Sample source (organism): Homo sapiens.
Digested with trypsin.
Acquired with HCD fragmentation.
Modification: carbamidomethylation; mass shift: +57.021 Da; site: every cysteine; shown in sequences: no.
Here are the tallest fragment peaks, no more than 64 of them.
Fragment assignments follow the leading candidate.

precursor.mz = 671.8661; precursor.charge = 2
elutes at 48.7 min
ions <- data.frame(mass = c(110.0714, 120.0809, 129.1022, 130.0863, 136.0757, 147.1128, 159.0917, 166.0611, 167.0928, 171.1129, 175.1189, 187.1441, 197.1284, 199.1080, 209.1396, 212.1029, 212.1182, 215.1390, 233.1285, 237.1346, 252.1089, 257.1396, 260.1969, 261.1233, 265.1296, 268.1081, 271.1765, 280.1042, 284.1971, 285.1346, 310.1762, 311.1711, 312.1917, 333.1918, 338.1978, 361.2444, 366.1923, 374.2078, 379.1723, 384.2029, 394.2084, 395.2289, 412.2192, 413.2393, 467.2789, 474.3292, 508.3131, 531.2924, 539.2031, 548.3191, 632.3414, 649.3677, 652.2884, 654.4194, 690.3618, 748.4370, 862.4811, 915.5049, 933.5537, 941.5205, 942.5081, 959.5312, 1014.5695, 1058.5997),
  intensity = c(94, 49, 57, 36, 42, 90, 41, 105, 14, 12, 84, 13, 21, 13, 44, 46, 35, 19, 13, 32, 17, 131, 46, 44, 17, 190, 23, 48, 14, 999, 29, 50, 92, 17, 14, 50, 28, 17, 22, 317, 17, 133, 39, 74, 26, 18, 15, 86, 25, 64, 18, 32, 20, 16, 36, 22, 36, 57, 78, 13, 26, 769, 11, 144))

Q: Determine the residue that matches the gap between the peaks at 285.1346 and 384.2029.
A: Peak-to-peak difference 99.0683; matches valine (V), residue mass 99.0684.

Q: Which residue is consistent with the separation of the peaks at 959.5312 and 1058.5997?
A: It works out to 99.0685, which fits valine (V) (residue mass 99.0684).

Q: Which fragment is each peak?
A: b2 at 285.13 | y8 at 959.53 | b3 at 384.20 | y9 at 1058.60 | a2 at 257.14 | imm H at 110.07 | y4-NH3 at 531.29 | y1 at 175.12 | y4 at 548.32 | int. VPN at 311.17 | imm F at 120.08 | int. PN at 212.10 | int. PY at 261.12 | int. HV-CO at 209.14 | imm Y at 136.08 | int. PNVT at 412.22 | y7 at 862.48 | y5 at 649.37 | int. HV at 237.13 | b3-H2O at 366.19 | y8-NH3 at 942.51 | y2-NH3 at 271.18 | y6 at 748.44 | int. VP at 197.13 | y5-NH3 at 632.34 | int. PYI at 374.21 | int. PY-CO at 233.13 | int. TP at 199.11 | y8-H2O at 941.52 | int. TP-CO at 171.11

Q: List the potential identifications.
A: FHVPNVTPYIR [almost certain, 99%]

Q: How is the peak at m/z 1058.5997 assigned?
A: At m/z 1058.5997: y9, corresponding to the last 9 residues (VPNVTPYIR), charge 1+.

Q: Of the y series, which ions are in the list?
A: y1, y4, y5, y6, y7, y8 and y9.

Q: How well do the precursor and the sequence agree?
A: m/z (calc) = 671.8670; error = -1.3 ppm.

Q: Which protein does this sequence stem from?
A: Angiotensin-converting enzyme (ACE, P12821), residues 519 to 529.